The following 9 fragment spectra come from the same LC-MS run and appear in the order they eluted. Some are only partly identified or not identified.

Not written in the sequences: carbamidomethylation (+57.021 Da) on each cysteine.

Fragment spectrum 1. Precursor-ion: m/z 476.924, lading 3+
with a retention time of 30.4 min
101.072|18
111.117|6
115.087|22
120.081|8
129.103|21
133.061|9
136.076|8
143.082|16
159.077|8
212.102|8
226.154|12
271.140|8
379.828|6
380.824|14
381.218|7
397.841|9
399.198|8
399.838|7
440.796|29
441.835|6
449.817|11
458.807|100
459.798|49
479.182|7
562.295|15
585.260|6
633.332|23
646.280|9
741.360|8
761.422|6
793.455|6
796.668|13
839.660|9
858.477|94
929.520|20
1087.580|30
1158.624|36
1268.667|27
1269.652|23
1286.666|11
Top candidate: AAQASAAPKAGTATGR
Probability: 99%
Alternative assignments: none
Molecular formula: C58H101N21O21 | Share of listed intensity explained: 51% | Bonds covered: 8 of 15 | Protein: ATP synthase F(1) complex catalytic subunit beta, mitochondrial (Atp5f1b, P56480) | Location: 47-62
Identified fragments: 858.477: y9; 1158.624: y13; 1087.580: y12; 1268.667: y14-H2O; 1269.652: y14-NH3; 633.332: y7; 115.087: a2; 929.520: y10; 101.072: Q immonium; 143.082: b2; 562.295: y6; 226.154: int PK; 1286.666: y14; 271.140: b3; 159.077: int AS; 381.218: y8^2; 761.422: y8

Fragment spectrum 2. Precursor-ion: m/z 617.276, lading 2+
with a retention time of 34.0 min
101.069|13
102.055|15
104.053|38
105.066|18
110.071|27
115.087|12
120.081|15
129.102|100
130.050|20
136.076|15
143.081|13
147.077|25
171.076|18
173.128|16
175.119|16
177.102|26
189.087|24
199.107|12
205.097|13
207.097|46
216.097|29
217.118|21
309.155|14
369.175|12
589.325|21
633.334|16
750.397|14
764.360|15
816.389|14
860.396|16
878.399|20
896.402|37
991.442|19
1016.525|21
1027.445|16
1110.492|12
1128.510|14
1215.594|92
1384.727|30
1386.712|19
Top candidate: GFGTKGSSSSMTS
Probability: 90%
Alternative assignments: none
Molecular formula: C49H80N14O21S | Share of listed intensity explained: 30% | Bonds covered: 4 of 12 | Protein: Desmin (Des, P31001) | Location: 39-51
Identified fragments: 207.097: y2; 104.053: M immonium; 896.402: b10; 177.102: a2; 189.087: y2-H2O; 878.399: b10-H2O; 1027.445: b11; 120.081: F immonium; 309.155: b7-H2O^2; 1128.510: b12; 205.097: b2; 1110.492: b12-H2O

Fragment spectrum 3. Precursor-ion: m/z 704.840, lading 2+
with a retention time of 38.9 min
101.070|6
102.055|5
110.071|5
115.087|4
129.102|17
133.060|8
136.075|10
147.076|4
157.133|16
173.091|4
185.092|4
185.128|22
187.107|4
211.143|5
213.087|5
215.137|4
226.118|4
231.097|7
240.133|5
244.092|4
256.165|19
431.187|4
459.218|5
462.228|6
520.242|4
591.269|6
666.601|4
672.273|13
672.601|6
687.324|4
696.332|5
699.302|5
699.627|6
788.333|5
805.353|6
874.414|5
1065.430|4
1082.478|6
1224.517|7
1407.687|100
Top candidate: ALAAGGYDVEKNNS
Probability: 90%
Alternative assignments: none
Molecular formula: C59H93N17O23 | Share of listed intensity explained: 27% | Bonds covered: 5 of 13
Identified fragments: 185.128: b2; 256.165: b3; 157.133: a2; 136.075: Y immonium; 1082.478: y10; 591.269: y5; 462.228: y4; 102.055: E immonium; 788.333: y7-NH3; 1065.430: y10-NH3

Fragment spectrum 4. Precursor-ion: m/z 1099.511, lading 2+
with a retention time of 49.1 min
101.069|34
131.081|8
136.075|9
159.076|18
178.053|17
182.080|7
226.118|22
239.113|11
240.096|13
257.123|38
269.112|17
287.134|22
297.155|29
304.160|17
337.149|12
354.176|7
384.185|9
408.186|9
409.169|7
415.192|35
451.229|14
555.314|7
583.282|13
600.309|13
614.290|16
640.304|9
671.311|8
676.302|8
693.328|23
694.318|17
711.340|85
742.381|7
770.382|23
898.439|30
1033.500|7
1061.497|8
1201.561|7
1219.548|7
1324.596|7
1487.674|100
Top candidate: SAQQPQAPPQQYGVQYSASY
Probability: 90%
Alternative assignments: none
Molecular formula: C97H140N26O33 | Share of listed intensity explained: 71% | Bonds covered: 8 of 19 | Protein: TFG protein (Tfg, Q9Z1A1) | Location: 254-273
Identified fragments: 1487.674: y13; 711.340: b7; 257.123: int QQ; 415.192: b4; 101.069: Q immonium; 297.155: int PQA; 693.328: b7-H2O; 226.118: int QP; 287.134: b3; 159.076: b2; 269.112: y2; 694.318: b7-NH3; 614.290: int PPQQY; 451.229: int PPQQ; 136.075: Y immonium; 640.304: b6; 131.081: a2; 671.311: int PPQQYG; 1033.500: b10; 409.169: y4-H2O; 354.176: int QQP; 182.080: y1

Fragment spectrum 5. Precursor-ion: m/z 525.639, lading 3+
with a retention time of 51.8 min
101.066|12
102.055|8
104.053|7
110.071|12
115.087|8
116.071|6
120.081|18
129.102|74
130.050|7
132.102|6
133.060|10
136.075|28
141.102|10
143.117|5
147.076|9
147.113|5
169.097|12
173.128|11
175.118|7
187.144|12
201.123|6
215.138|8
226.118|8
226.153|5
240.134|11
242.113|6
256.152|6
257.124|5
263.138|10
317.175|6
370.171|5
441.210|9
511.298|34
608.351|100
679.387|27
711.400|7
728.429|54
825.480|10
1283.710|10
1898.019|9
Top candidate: SSIKIAQPAAPPARPA
Probability: 90%
Alternative assignments: none
Molecular formula: C70H119N21O20 | Share of listed intensity explained: 49% | Bonds covered: 5 of 15 | Protein: Synaptopodin-2 (Synpo2, Q91YE8) | Location: 797-812
Identified fragments: 608.351: y6; 728.429: b7; 511.298: y5; 679.387: y7; 169.097: y2-H2O; 240.134: int PAA; 173.128: int SI-CO; 825.480: b8; 147.076: a2; 226.118: int QP; 711.400: b7-NH3; 201.123: int SI; 256.152: y5^2

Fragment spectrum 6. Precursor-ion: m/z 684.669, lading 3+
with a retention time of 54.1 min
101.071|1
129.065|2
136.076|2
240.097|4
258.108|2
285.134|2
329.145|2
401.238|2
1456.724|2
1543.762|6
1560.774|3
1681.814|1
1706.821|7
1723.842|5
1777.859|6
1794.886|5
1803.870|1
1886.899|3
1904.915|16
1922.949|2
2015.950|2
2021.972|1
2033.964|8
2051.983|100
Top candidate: QEALAEAGLTSKDIDCIAF
Probability: 60%
Alternative assignments: none
Identified fragments: 2051.983: p; 1706.821: y16-NH3; 1777.859: y17-NH3; 1723.842: y16; 1794.886: y17; 240.097: b2-H2O; 1886.899: b18; 329.145: b3; 258.108: b2; 101.071: a1

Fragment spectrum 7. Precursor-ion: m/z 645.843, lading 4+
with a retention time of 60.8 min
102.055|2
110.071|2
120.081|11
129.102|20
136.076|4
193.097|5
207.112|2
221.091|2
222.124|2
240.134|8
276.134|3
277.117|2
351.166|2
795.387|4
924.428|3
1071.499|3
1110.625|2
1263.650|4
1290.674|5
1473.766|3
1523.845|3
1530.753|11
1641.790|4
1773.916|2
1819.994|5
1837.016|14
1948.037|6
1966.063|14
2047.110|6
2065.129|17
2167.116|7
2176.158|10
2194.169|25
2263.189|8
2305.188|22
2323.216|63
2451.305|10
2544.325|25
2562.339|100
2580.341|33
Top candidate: EKEEVEFRSHAKFAGPRPRGPR
Probability: 90%
Alternative assignments: none
Molecular formula: C113H178N38O32 | Share of listed intensity explained: 55% | Bonds covered: 7 of 21 | Protein: Gastric inhibitory polypeptide (Gip, P48756) | Location: 22-43
Identified fragments: 2323.216: y20; 2580.341: p; 2194.169: y19; 2305.188: y20-H2O; 2065.129: y18; 1966.063: y17; 1837.016: y16; 120.081: F immonium; 2451.305: y21; 2176.158: y19-H2O; 240.134: b2-H2O; 1948.037: y17-H2O; 2047.110: y18-H2O; 1819.994: y16-NH3; 1290.674: p^2; 276.134: int FAG; 102.055: a1; 277.117: int EF; 110.071: H immonium; 1110.625: y10

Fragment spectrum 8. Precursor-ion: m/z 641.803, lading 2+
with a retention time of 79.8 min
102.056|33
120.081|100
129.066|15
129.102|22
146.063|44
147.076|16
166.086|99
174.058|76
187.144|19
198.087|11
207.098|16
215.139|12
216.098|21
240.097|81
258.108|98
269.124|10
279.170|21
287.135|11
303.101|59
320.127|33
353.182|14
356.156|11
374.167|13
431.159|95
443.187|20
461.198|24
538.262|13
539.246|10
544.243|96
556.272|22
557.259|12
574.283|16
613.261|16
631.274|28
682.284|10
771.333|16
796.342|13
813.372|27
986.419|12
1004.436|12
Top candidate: (+42.01)-MEQLSSANTLF
Probability: 99%
Alternative assignments: none
Molecular formula: C55H87N13O20S | Share of listed intensity explained: 77% | Bonds covered: 7 of 10
Identified fragments: 120.081: F immonium; 166.086: y1; 258.108: int EQ; 544.243: b4; 431.159: b3; 240.097: int EQ-H2O; 174.058: b1; 303.101: b2; 146.063: a1; 102.056: E immonium; 631.274: b5; 216.098: int NT; 279.170: y2; 187.144: int TL-CO; 771.333: b7-H2O; 613.261: b5-H2O; 374.167: int SANT; 1004.436: b9; 986.419: b9-H2O; 215.139: int TL; 198.087: int NT-H2O; 287.135: int ANT; 269.124: int ANT-H2O

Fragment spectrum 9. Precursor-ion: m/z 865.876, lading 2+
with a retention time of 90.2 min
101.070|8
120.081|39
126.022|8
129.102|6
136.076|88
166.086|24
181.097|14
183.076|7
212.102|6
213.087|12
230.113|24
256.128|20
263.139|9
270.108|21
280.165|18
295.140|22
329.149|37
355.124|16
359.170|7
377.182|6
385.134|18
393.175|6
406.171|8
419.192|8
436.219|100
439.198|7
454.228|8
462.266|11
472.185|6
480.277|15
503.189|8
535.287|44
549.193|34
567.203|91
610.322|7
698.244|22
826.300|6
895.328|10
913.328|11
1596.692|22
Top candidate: (-17.03)-QADGPDMQSLFTQYF
Probability: 99%
Alternative assignments: none
Molecular formula: C78H107N17O26S | Share of listed intensity explained: 61% | Bonds covered: 8 of 14 | Protein: Apolipoprotein A-II (Apoa2, P09813) | Location: 24-38
Identified fragments: 567.203: b6; 136.076: Y immonium; 120.081: F immonium; 329.149: y2; 549.193: b6-H2O; 166.086: y1; 230.113: int TQ; 698.244: b7; 270.108: a3; 385.134: int DGPD; 355.124: b4; 213.087: int PD; 913.328: b9; 895.328: b9-H2O; 101.070: Q immonium; 359.170: int FTQ-H2O; 183.076: b2; 439.198: y3-H2O; 212.102: int TQ-H2O; 826.300: b8; 472.185: int PDMQ; 377.182: int FTQ; 393.175: int TQY

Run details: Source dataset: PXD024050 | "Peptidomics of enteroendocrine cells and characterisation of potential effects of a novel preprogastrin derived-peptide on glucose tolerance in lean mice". The sample was prepared from Mus musculus. FACS-sorted cells or tissue homogenised in 6 M guanidine HCl, 80% acetonitrile precipitation, HLB µElution SPE, reduction and alkylation; nano-flow LC-MS/MS on Q Exactive Plus, data-dependent acquisition, PEAKS identification. Enzyme field: none; sample not digested.